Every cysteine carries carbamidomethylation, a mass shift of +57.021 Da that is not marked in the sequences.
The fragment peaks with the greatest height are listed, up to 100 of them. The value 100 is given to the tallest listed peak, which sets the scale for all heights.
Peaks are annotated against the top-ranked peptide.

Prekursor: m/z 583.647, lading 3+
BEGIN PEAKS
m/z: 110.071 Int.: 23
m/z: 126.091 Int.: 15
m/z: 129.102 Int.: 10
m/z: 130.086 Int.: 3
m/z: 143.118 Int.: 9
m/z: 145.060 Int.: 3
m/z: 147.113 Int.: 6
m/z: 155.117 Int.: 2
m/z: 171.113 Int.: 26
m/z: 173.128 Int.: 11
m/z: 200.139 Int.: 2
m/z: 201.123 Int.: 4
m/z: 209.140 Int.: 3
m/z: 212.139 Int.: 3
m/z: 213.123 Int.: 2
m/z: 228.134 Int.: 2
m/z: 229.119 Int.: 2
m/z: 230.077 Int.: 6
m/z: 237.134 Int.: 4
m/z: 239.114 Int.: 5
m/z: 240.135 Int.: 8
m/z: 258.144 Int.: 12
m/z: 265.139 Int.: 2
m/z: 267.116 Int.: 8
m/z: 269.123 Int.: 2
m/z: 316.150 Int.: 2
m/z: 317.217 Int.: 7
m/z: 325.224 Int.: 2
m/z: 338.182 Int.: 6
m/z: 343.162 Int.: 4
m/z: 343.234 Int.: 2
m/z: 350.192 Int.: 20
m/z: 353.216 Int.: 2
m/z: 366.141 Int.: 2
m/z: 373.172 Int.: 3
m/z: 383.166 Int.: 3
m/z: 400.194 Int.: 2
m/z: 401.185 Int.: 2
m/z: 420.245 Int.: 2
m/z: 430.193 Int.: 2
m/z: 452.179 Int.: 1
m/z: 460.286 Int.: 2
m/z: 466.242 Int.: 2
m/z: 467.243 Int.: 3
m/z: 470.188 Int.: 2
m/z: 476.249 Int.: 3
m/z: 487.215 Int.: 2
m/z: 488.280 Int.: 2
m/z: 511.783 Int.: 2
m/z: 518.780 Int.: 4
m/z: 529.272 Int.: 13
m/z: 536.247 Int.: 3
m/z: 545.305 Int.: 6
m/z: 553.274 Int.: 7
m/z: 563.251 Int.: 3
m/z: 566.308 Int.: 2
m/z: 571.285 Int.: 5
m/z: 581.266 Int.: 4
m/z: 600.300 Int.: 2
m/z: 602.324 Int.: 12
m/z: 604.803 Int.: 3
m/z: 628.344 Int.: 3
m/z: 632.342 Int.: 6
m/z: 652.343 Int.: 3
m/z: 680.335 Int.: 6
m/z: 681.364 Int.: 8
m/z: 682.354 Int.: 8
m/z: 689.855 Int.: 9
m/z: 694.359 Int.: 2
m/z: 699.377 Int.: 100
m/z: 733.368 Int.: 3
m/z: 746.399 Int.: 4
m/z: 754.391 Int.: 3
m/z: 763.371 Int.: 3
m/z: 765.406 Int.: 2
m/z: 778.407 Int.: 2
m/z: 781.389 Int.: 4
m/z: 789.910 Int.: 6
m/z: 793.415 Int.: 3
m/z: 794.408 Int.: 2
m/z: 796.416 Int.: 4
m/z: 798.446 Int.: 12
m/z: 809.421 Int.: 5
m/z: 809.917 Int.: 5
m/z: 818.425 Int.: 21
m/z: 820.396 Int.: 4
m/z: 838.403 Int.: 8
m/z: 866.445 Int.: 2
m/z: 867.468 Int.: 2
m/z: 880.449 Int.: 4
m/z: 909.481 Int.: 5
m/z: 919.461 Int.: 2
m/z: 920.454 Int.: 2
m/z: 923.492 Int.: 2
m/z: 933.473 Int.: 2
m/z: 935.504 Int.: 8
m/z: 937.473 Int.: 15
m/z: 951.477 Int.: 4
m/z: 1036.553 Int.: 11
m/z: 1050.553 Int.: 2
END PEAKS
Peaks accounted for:
| m/z | ion |
|---|---|
| 147.113 | y1 |
| 317.217 | y2 |
| 488.280 | y4 |
| 545.305 | y5 |
| 602.324 | y6 |
| 699.377 | y7 |
| 350.192 | y7++ |
| 798.446 | y8 |
| 935.504 | y9 |
| 1036.553 | y10 |
| 518.780 | y10++ |
| 632.342 | y12++ |
| 689.855 | y13++ |
| 746.399 | y14++ |
| 789.910 | y15++ |
| 818.425 | y16++ |
| 171.113 | b2 |
| 258.144 | b3 |
| 600.300 | b6 |
| 476.249 | b9++ |
| 1050.553 | b10 |
| 129.102 | y1-H2O |
| 130.086 | y1-NH3 |
| 682.354 | y7-NH3 |
| 809.421 | y16-H2O++ |
| 809.917 | y16-NH3++ |
| 240.135 | b3-H2O |
| 353.216 | b4-H2O |
| 796.416 | b8-H2O |
| 933.473 | b9-H2O |
| 467.243 | b9-H2O++ |
| 143.118 | a2 |
| 145.060 | int(GS) |
| 173.128 | int(SL-CO) |
| 200.139 | int(NI-CO) |
| 201.123 | int(SL) |
| 209.140 | int(HV-CO) |
| 228.134 | int(NI) |
| 229.119 | int(LD) |
| 230.077 | int(DN) |
| 237.134 | int(HV) |
| 239.114 | int(TH) |
| 269.123 | int(PGGG) |
| 316.150 | int(SLD) |
| 338.182 | int(THV) |
| 343.162 | int(LDN) |
| 373.172 | int(GSLD) |
| 383.166 | int(PGGGN) |
| 430.193 | int(SLDN) |
| 466.242 | int(NITH) |
| 553.274 | int(PGGGNK(+42.01)) |
| 110.071 | imm H |
| 126.091 | imm K(ac)-NH3 |
Candidates:
1) IGSLDNITHVPGGGNK(+42.01)K [90%]
Modified residues: acetylation on K16 | Matched intensity: 73% | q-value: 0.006 | Protein: Microtubule-associated protein tau (MAPT, P10636) | Residues: 671-687 | Species: Homo sapiens | Residues the ladder does not order: G14-N15

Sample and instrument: In terms of species, the sample is from Homo sapiens. The sample: material: recombinant tau 0N4R protein; genotype: wild type tau; treatment: PKA then GSK-3beta phosphorylation. Protease used: trypsin. Run on Q Exactive.